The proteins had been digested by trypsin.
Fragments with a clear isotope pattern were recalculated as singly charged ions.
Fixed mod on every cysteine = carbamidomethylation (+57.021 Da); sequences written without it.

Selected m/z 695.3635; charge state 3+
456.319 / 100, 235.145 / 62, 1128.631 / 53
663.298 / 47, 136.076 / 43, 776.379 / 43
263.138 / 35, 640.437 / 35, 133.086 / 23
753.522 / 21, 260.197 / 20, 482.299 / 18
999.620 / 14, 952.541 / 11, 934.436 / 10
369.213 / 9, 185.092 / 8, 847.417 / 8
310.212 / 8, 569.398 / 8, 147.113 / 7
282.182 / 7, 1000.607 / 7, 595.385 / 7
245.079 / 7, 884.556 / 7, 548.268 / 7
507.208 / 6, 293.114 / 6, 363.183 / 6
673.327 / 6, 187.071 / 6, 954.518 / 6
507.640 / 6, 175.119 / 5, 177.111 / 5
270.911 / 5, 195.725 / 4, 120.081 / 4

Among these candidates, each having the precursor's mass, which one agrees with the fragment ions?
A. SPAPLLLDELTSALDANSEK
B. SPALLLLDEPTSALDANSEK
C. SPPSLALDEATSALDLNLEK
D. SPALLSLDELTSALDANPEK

B
Totals of matched b and y ions: 8 for A, 12 for B, 2 for C and 5 for D.

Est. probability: 0.99
Fragment annotation:
147.113  y1
185.092  b2
282.182  PAL internal
363.183  y3
369.213  b4
482.299  b5
548.268  y5
595.385  b6
663.298  y6
776.379  y7
847.417  y8
934.436  y9
952.541  b9